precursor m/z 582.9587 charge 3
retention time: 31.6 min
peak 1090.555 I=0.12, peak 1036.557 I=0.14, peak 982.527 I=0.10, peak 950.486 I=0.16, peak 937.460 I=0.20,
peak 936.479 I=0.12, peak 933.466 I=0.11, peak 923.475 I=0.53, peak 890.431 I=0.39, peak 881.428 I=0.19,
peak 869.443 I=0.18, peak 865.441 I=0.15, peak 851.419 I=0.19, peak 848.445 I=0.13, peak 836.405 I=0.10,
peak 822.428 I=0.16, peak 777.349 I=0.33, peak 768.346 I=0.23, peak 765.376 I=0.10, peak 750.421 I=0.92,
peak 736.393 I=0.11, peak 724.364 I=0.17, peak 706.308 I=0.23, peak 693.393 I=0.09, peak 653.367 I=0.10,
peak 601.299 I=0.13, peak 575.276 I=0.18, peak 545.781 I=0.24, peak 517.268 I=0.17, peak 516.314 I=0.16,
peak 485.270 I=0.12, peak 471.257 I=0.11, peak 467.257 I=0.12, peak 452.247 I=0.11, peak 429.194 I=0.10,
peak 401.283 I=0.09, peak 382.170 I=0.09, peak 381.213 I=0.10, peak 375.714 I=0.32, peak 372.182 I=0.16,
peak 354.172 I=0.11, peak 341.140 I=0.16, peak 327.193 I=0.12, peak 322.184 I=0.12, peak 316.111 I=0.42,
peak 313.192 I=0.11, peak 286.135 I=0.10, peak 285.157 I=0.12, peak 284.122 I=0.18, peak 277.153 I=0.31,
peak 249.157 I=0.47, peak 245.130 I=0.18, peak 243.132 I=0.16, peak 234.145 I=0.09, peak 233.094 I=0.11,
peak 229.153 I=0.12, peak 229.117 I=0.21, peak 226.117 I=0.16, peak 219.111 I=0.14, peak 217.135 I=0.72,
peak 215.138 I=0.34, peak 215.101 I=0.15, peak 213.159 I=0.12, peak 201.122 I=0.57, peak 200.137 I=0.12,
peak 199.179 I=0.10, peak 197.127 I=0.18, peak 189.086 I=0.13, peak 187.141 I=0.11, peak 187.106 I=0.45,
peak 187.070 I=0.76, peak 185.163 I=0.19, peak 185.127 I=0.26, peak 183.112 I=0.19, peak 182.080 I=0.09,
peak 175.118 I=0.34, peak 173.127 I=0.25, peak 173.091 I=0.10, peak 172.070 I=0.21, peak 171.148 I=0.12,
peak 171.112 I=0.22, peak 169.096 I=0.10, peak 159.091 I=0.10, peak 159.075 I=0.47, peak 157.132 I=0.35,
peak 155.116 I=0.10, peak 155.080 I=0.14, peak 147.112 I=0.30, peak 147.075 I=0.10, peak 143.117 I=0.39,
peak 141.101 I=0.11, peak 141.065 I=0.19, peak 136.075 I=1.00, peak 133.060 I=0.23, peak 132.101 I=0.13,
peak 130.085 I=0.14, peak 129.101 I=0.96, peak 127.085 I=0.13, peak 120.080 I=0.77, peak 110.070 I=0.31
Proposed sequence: GEEVVDGPVDPHDILR
Certainty: almost certain, 99%
Not ruled out: none
Modifications: none | Monoisotopic mass: 1745.8584 Da | Intensity explained: 19% | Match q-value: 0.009 | Order taken from the database: G1-E2, V4-V9
Fragment annotation: {"175.118": "y1", "401.283": "y3", "516.314": "y4", "653.367": "y5", "327.193": "y5(2+)", "750.421": "y6", "375.714": "y6(2+)", "865.441": "y7", "187.070": "b2", "316.111": "b3", "836.405": "y15-18(2+)", "159.075": "a2", "110.070": "immonium H"}

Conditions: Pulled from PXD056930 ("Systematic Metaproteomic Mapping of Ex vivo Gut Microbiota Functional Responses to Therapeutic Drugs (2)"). Recorded for this sample: organism: human gut metagenome; material: feces (ex vivo cultured gut microbiota). Digested with trypsin. Recorded with HCD fragmentation (instrument: Orbitrap Exploris 480).